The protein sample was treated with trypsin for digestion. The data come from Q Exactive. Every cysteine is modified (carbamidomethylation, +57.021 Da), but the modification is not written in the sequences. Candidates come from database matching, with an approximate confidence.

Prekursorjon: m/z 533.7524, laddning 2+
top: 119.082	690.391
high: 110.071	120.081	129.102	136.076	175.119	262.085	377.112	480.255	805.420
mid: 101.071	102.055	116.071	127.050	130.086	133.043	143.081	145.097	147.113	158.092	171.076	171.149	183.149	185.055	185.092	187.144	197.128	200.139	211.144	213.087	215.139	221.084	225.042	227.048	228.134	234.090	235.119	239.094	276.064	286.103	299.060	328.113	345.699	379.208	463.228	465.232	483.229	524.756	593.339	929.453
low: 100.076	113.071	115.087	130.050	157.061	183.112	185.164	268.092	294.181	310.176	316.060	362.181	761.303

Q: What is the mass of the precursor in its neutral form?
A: Applying (m/z − 1.00728) × 2 yields 1065.490 Da.

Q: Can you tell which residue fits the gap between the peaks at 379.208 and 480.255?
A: Observed 101.047, residue mass 101.048, matched to threonine (T).

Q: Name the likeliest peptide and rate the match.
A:
1) TCDPITGFR	99%

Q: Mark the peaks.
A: 120.08 -> immonium F, 133.04 -> immonium C(cam), 158.09 -> y1-NH3, 175.12 -> y1, 183.15 -> internal-PI-CO, 185.09 -> internal-DP-CO, 187.14 -> internal-IT-CO, 197.13 -> internal-IT-H2O, 211.14 -> internal-PI, 213.09 -> internal-DP, 215.14 -> internal-IT, 234.09 -> a2, 262.09 -> b2, 276.06 -> internal-CD, 345.70 -> y6^2, 362.18 -> y3-NH3, 377.11 -> b3, 379.21 -> y3, 463.23 -> y4-NH3, 480.26 -> y4, 483.23 -> y8^2, 593.34 -> y5, 690.39 -> y6, 805.42 -> y7